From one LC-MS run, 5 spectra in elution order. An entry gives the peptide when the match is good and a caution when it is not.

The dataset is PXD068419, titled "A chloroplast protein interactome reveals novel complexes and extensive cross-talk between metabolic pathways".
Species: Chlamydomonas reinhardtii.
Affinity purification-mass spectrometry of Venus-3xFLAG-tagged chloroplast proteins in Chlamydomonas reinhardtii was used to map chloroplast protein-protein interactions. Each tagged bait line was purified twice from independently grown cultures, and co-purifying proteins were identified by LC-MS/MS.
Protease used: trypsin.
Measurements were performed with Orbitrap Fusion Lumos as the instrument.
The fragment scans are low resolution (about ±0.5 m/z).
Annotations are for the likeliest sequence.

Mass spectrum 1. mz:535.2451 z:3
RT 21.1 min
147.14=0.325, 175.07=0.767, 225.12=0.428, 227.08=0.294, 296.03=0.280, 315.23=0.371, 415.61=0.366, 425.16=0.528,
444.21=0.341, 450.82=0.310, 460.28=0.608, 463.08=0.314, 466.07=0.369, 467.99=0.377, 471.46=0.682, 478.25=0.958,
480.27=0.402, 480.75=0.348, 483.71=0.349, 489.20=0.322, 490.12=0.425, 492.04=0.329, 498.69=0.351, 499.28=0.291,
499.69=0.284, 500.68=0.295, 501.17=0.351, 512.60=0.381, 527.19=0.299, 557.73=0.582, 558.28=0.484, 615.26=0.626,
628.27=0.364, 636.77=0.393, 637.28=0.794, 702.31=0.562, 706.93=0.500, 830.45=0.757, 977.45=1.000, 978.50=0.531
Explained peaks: a2 = 147.14 | y1 or b2 = 175.07 | y4 = 478.25 | b5 = 489.20 | y8^2 = 490.12 | y13-NH3^3 or y13-H2O^3 = 500.68 | y9^2 = 558.28 | y5 = 615.26 | y11^2 = 637.28 | y6 = 702.31
Proposed peptide: SSRASHFQ[Deamidated]SHSSER
Estimated confidence: 0.20
Competing matches: SSR[Deamidated]ASHFQSHSSER (0.15); other (0.65)
The fragments leave the site open.
Precursor neutral mass: 1602.713 Da

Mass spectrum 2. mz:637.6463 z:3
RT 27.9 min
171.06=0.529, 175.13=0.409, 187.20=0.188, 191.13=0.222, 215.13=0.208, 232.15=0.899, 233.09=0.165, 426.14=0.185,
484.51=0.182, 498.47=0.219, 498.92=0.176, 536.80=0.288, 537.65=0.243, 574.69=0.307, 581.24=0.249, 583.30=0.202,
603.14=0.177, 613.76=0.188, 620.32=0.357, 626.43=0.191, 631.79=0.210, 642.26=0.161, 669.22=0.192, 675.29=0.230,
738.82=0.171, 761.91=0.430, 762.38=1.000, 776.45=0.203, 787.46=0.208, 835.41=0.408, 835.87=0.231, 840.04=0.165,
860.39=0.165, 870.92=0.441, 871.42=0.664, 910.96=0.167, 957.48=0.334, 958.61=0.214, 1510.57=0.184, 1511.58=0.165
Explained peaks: b2 = 171.06 | y1 = 175.13 | y2-NH3 = 215.13 | y2 = 232.15 | y5 = 581.24 | parent-H2O^3 = 631.79 | y11^2 = 669.22 | b13-NH3^2 or b13-H2O^2 = 738.82 | y13^2 = 761.91 | y14^2 = 835.87 | b16-NH3^2 or b16-H2O^2 = 860.39 | y15^2 = 870.92
Proposed peptide: AVAFGQNFRNPQYAN[Deamidated]GR
Estimated confidence: 0.85
Competing matches: other (0.15)
PTMs: deamidation on N15; Formula: C84H123N27O25; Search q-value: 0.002; Precursor neutral mass: 1909.917 Da

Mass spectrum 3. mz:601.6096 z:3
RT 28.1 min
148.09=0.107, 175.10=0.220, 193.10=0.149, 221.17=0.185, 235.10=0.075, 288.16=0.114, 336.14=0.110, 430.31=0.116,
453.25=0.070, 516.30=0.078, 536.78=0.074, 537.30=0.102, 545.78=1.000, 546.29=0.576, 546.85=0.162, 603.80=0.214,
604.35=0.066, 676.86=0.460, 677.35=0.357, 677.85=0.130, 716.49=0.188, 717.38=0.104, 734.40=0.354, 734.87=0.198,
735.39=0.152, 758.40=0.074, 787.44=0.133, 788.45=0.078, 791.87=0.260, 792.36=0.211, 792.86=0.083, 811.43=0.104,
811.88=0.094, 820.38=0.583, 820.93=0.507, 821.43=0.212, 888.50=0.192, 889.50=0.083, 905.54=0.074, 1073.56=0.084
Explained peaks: y1 = 175.10 | a2 = 193.10 | b2 = 221.17 | b3 = 336.14 | y3 = 430.31 | y8^2 = 453.25 | y4-NH3 = 516.30 | y10-H2O^2 = 536.78 | y10^2 = 545.78 | y11^2 = 603.80 | y12^2 = 676.86 | y6-NH3 = 716.49 | y6-NH3 M+1 = 717.38 | y13^2 = 734.40 | y7-NH3 = 787.44 | y7-NH3 M+1 = 788.45 | y14^2 = 791.87 | y15-H2O^2 = 811.43 | y15^2 = 820.38 | y8-NH3 = 888.50 | y8-NH3 M+1 = 889.50 | y8 = 905.54 | y10-NH3 = 1073.56
Proposed peptide: YGDDFDGQTASLCVRR
Estimated confidence: 0.99
PTMs: none; Formula: C75H115N23O27S; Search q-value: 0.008; Precursor neutral mass: 1801.807 Da

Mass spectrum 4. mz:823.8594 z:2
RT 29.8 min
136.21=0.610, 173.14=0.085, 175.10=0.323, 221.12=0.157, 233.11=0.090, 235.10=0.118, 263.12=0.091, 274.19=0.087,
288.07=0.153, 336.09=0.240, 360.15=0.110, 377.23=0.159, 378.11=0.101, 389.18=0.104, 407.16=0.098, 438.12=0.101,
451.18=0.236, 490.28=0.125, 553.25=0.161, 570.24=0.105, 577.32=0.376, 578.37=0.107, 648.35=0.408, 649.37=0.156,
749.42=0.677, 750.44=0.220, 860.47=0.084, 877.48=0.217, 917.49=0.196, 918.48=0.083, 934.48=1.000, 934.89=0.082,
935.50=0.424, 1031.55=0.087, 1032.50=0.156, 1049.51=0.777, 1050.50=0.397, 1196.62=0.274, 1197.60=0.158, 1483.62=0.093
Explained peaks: y1 = 175.10 | b2 = 221.12 | y2 = 274.19 | b3 = 336.09 | y3-NH3 = 360.15 | y3 = 377.23 | b4 = 451.18 | y4 = 490.28 | a5 = 570.24 | y5 = 577.32 | y5 M+1 = 578.37 | y6 = 648.35 | y6 M+1 = 649.37 | y7 = 749.42 | y7 M+1 = 750.44 | y8-NH3 = 860.47 | y8 = 877.48 | y9-NH3 = 917.49 | y9-NH3 M+1 = 918.48 | y9 = 934.48 | y10-H2O = 1031.55 | y10-NH3 = 1032.50 | y10 = 1049.51 | y10 M+1 = 1050.50 | y11 = 1196.62 | y11 M+1 = 1197.60 | y14 = 1483.62
Proposed peptide: YGDDFDGQTASLCVR
Estimated confidence: 0.99
PTMs: none; Formula: C69H103N19O26S; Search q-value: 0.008; Precursor neutral mass: 1645.704 Da

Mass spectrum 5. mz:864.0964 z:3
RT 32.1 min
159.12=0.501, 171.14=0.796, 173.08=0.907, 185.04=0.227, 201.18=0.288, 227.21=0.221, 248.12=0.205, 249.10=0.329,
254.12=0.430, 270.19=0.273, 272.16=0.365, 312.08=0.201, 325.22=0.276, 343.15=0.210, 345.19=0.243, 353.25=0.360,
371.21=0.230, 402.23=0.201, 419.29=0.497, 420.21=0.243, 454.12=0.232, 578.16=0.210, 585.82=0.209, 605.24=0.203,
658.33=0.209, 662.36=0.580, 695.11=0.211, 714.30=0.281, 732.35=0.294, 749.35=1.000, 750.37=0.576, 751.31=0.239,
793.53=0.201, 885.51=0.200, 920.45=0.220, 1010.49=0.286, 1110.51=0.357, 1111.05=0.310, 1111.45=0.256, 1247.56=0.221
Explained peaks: a2 = 173.08 | b2 = 201.18 | y2-H2O or b3-H2O = 254.12 | y2 or b3 = 272.16 | y3-H2O = 353.25 | y3 = 371.21 | y5 = 605.24 | b20^3 = 662.36 | y13^2 = 732.35 | b22^2 = 1110.51 | y21^2 = 1111.05
Proposed peptide: AEAPSSVAAGRENQNGTTSRYAVPR isolated at M+1
Estimated confidence: 0.85
Competing matches: other (0.15)
PTMs: none; Formula: C106H173N37O39; Precursor neutral mass: 2589.267 Da (M+1 peak)